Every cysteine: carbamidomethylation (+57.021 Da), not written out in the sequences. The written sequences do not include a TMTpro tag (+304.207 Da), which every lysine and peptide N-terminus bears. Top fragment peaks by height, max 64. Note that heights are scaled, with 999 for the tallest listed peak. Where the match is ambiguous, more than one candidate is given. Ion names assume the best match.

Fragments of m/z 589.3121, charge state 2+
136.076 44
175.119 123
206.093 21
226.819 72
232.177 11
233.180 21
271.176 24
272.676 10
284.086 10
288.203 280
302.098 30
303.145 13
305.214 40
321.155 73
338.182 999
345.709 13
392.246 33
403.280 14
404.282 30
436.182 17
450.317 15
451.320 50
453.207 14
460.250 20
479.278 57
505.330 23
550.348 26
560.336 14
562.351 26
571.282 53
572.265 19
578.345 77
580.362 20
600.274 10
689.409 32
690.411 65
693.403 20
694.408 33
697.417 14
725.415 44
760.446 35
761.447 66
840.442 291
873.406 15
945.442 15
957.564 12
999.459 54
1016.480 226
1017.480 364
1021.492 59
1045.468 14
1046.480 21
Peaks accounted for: immonium Y = 136.08; y1 = 175.12; intact tag = 305.21; y2-NH3 = 321.16; y2 = 338.18; b1 = 392.25; y3-NH3 = 436.18; y3 = 453.21; b2 = 479.28; a3 = 550.35; b3-H2O = 560.34; b3 = 578.35; y4 = 600.27; a4 = 697.42; b4 = 725.42; b5 = 840.44
Candidate: SSVFDYR - very strong, 99%
Modifications: only the fixed ones | Error: -0.3 ppm | Explained intensity: 51% | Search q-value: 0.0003 | Stretches of unproven order: none
Looks chimeric with: VTGQALTVNEK [z=3] - y1 = 451.32; b2 = 505.33; b3 = 562.35; y2 = 580.36; b4 = 690.41; y3 = 694.41; b5 = 761.45

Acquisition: Protease for the digest: trypsin. MS/MS acquired on Orbitrap Fusion Lumos.